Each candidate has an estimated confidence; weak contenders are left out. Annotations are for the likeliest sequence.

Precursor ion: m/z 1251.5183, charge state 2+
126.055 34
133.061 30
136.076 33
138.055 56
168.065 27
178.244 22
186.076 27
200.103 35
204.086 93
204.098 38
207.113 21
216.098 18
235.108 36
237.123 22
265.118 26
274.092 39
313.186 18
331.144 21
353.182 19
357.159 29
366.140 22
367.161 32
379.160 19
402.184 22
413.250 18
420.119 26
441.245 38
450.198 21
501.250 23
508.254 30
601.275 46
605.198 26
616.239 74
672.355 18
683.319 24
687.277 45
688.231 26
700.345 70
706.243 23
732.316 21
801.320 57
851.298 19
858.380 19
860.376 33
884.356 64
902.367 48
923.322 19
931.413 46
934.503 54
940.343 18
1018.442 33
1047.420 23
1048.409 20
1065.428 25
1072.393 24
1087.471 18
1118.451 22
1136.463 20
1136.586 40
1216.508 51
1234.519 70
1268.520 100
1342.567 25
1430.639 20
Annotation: 133.061 [y1 +N], 204.098 [y2 +A], 367.161 [y3 +Y], 1072.393 [y10], 1268.520 [y12 +PV], 200.103 [b2 +AQ], 441.245 [b5 +AGL], 601.275 [b6 +C(cam)], 700.345 [b7 +V], 860.376 [b8 +C(cam)], 931.413 [b9 +A], 1018.442 [b10 +S], 1234.519 [b12 +SE], 1430.639 [b14 +PV], 450.198 [y4-H2O], 683.319 [b7-NH3], 1087.471 [b11-H2O], 1216.508 [b12-H2O], 413.250 [a5], 331.144 [int(GLC(cam))], 357.159 [int(PVC(cam))], 379.160 [int(NTY)], 402.184 [int(AGLC(cam))], 420.119 [int(C(cam)GSD)], 616.239 [int(PVC(cam)GSD)], 136.076 [immonium Y]
First choice: AQAGLC(cam)VC(cam)ASSEPVC(cam)GSDANTYAN
Confidence: 0.99
Not ruled out: none found
Modified residues: carbamidomethylation on C6, carbamidomethylation on C8 and carbamidomethylation on C15; Share of listed intensity explained: 45%; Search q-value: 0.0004; Protein match: Serine protease HTRA1 (HTRA1, Q92743); Specificity: one end was not made by the enzyme

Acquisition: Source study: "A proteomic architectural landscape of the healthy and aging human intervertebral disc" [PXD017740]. Organism(s): Homo sapiens. The sample: material: intervertebral disc; extract: 4M guanidine hydrochloride extract, tryptic peptides; fraction: high pH reversed-phase fraction 2. Enzyme used for proteolysis: trypsin. The measurements used Orbitrap Fusion Lumos as the mass spectrometer and HCD for fragmentation.